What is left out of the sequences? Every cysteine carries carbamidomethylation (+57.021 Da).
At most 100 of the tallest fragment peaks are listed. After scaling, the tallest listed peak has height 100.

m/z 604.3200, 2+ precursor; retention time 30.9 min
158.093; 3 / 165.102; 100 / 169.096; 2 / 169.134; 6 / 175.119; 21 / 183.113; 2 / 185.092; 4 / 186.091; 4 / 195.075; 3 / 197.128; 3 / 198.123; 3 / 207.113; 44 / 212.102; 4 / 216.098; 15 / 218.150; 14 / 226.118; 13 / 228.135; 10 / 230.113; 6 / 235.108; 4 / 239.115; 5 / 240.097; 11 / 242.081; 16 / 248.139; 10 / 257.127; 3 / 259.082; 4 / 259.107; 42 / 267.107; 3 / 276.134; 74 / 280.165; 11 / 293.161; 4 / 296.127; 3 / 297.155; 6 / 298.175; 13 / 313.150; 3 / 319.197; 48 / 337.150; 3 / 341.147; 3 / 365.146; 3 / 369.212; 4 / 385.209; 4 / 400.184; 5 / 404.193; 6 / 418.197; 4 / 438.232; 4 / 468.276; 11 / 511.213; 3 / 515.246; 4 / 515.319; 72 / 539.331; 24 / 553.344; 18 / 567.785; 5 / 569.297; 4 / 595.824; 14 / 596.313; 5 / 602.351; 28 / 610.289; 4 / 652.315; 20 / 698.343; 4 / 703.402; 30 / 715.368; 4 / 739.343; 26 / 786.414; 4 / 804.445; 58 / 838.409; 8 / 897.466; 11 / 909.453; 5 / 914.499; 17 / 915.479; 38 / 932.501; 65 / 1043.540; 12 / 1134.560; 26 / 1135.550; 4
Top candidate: FQQTTSPVTAK
Confidence: 0.99
Next best: nothing close
Modifications: none; Chemical formula: C53H86N14O18; Bonds covered: 7 of 10; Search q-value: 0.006; Residues the ladder does not order: F1-Q2, P7-V8, A10-K11
Peak labels: 169.134 -> internal PV-28 | 185.092 -> internal SP | 197.128 -> internal PV | 212.102 -> internal QT-18 | 218.150 -> y2 | 230.113 -> internal QT | 248.139 -> a2 | 257.127 -> internal QQ | 259.107 -> b2-17 | 276.134 -> b2 | 280.165 -> internal PVT-18 | 298.175 -> internal PVT | 319.197 -> y3 | 369.212 -> internal PVTA | 385.209 -> internal TSPV | 404.193 -> b3 | 515.319 -> y5 | 602.351 -> y6 | 703.402 -> y7 | 804.445 -> y8 | 914.499 -> y9-18 | 915.479 -> y9-17 | 932.501 -> y9 | 1043.540 -> y10-17

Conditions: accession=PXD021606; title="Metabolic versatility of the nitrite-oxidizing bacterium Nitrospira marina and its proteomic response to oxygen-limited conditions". Source organism: Nitrospira marina Nb-295. Conditions of this sample: strain: Nb-295; material: cells. Cleaved with trypsin. Instrument | Q Exactive.